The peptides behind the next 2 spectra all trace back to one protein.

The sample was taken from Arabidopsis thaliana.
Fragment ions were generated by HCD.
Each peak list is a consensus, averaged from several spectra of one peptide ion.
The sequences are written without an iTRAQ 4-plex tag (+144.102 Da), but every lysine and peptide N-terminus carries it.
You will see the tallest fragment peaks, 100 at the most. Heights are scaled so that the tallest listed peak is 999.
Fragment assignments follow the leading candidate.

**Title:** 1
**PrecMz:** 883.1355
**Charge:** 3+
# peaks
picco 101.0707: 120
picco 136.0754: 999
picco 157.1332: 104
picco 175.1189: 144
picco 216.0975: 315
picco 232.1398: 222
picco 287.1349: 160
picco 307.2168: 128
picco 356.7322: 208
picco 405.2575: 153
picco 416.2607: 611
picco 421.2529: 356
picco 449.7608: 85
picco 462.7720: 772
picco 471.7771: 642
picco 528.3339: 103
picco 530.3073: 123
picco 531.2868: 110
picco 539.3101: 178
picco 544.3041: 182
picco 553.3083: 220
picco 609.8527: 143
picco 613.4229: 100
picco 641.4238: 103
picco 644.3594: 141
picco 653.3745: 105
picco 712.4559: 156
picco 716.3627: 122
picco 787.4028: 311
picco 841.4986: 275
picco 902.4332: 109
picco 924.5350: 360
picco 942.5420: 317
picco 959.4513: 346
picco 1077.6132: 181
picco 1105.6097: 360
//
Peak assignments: 175.12 is y1, 232.14 is y2, 416.26 is y4, 531.29 is y5, 716.36 is y7, 787.40 is y8, 902.43 is y9, 959.45 is y10, 528.33 is b3, 641.42 is b4, 712.46 is b5, 356.73 is b5++, 841.50 is b6, 421.25 is b6++, 942.54 is b7, 471.78 is b7++, 1105.61 is b8, 553.31 is b8++, 609.85 is b9++, 924.54 is b7-H2O, 462.77 is b7-H2O++, 544.30 is b8-H2O++, 644.36 is b10-H2O++, 613.42 is a4, 1077.61 is a8, 216.10 is SQ internal, 287.13 is SQA internal, 101.07 is Imm-Q, 136.08 is Imm-Y
Best hit: RVQLAETYLSQAALGDANADAIGR
ID confidence: 0.99

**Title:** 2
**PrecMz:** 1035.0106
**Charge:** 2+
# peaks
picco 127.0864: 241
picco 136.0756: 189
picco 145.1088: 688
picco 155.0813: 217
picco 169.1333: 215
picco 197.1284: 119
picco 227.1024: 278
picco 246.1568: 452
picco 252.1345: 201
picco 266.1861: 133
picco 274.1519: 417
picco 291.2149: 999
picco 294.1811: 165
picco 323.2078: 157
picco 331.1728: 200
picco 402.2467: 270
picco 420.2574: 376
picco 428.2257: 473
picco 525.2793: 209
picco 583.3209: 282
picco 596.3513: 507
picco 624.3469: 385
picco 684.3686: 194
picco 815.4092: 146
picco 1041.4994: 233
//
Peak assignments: 291.21 is y1, 420.26 is y2, 583.32 is y3, 684.37 is y4, 815.41 is y5, 1041.50 is y7, 274.15 is b1, 331.17 is b2, 428.23 is b3, 525.28 is b4, 624.35 is b5, 402.25 is y2-H2O, 246.16 is a1, 596.35 is a5, 127.09 is GP-CO internal, 155.08 is GP internal, 169.13 is PV-CO internal, 197.13 is PV internal, 227.10 is PE internal, 252.13 is GPP internal, 294.18 is PPV internal, 136.08 is Imm-Y, 145.11 is intact tag
Best hit: EGPPVFEQPEMTYEK
ID confidence: 0.99

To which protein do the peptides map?
Ribulose bisphosphate carboxylase/oxygenase activase, chloroplastic (RCA, P10896).

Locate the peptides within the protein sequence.
EGPPVFEQPEMTYEK (378-392), RVQLAETYLSQAALGDANADAIGR (409-432).

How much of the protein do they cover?
In residues: 39 of 474, or 8%.